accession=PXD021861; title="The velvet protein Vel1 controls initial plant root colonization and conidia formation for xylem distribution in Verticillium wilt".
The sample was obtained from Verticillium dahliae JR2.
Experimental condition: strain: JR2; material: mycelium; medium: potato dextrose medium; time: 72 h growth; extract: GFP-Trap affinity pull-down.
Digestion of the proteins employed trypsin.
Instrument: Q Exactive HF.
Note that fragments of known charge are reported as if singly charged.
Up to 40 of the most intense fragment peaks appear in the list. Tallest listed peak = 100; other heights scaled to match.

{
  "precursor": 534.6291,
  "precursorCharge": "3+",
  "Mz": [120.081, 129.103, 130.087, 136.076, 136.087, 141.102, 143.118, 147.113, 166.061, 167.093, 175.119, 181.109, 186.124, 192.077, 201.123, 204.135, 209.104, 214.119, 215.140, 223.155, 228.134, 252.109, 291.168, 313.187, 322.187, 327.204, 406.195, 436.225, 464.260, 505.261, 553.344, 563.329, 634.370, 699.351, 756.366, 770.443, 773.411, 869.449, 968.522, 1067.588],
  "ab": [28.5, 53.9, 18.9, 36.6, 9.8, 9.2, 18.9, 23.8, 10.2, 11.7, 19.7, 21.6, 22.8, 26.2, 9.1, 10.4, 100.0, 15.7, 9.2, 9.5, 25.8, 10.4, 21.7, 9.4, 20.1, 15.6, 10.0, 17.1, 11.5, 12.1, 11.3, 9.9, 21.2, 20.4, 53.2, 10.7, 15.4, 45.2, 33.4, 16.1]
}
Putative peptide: AHINVVVIGH[+57.0215]VDSGK (high)
Modified residues: carbamidomethylation on H10 | Molecular formula: C70H116N22O21 | Theoretical neutral mass: 1600.8685 Da | Error: -1.9 ppm | Intensity explained: 69% | Bonds covered: 12 of 14 | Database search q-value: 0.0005 | Stretches of unproven order: A1-H2, N4-V5
Peak annotations: 129.103 -> y1-H2O, 130.087 -> y1-NH3, 147.113 -> y1, 181.109 -> a2, 186.124 -> y2-H2O, 204.135 -> y2, 209.104 -> b2, 214.119 -> int(NV), 228.134 -> int(IN), 252.109 -> int(GH[+57.0215]), 291.168 -> y3, 313.187 -> int(NVV), 322.187 -> b3, 327.204 -> int(INV), 406.195 -> y4, 464.260 -> int(HINV), 505.261 -> y5, 634.370 -> b6, 699.351 -> y6, 756.366 -> y7, 869.449 -> y8, 968.522 -> y9, 1067.588 -> y10